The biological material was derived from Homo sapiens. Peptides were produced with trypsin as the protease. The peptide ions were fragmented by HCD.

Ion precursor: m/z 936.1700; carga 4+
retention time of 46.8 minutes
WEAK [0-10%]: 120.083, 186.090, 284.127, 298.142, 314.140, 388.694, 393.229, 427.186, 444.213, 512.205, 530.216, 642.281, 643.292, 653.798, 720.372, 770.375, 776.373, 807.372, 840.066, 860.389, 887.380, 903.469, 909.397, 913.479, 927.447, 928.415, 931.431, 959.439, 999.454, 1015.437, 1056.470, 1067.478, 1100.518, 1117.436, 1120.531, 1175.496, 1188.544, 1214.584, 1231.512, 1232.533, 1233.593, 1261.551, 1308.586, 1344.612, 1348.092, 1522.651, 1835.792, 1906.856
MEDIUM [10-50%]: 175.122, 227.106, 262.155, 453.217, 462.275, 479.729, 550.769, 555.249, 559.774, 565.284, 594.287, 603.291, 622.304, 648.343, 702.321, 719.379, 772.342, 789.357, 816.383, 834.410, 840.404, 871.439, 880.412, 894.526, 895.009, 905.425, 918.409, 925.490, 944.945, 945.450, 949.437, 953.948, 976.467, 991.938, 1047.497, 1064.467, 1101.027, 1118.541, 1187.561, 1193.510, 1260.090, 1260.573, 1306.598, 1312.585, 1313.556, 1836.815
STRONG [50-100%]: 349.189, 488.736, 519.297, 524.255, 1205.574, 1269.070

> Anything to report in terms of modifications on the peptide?
None to report.

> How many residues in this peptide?
Number of residues: 37.

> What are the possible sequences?
* HALAGDGPGEAAASPEAEQFPESSELEDDDAEGLSSR (confidence 0.99)

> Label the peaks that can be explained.
120.083 -> imm F | 175.122 -> y1 | 227.106 -> int PE | 262.155 -> y2 | 284.127 -> int PGE | 298.142 -> int PEA | 314.140 -> int SPE | 349.189 -> y3 | 388.694 -> b9²⁺ | 393.229 -> b4 | 427.186 -> int PEAE | 444.213 -> b10-H2O²⁺ | 453.217 -> b10²⁺ | 462.275 -> y4 | 479.729 -> b11-H2O²⁺ | 488.736 -> b11²⁺ | 519.297 -> y5 | 524.255 -> b12²⁺ | 530.216 -> int PESSE | 550.769 -> b13-H2O²⁺ | 555.249 -> int PEAEQ | 559.774 -> b13²⁺ | 565.284 -> b6 | 594.287 -> b14-H2O²⁺ | 603.291 -> b14²⁺ | 622.304 -> b7 | 648.343 -> y6 | 653.798 -> y12²⁺ | 702.321 -> int PEAEQF | 719.379 -> y7 | 807.372 -> b18-H2O²⁺ | 816.383 -> b18²⁺ | 834.410 -> y8 | 880.412 -> b19²⁺ | 905.425 -> b10 | 909.397 -> y17-H2O²⁺ | 918.409 -> y17²⁺ | 931.431 -> y9-H2O | 944.945 -> b20-H2O²⁺ | 945.450 -> b20-H2O²⁺ iso1 | 949.437 -> y9 | 953.948 -> b20²⁺ | 976.467 -> b11 | 991.938 -> y18²⁺ | 1047.497 -> b12 | 1064.467 -> y10 | 1118.541 -> b13 | 1175.496 -> y11-H2O | 1187.561 -> b14-H2O | 1193.510 -> y11 | 1205.574 -> b14 | 1269.070 -> y23²⁺ | 1306.598 -> y12 | 1312.585 -> y24²⁺ | 1348.092 -> y25²⁺ | 1835.792 -> y17

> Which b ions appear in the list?
b4, b6, b7, b9, b10, b11, b12, b13, b14, b18, b19 and b20.

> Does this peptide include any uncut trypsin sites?
Missed cleavages: none.

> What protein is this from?
Sorting nexin-21 (SNX21, Q969T3), residues 20 to 56.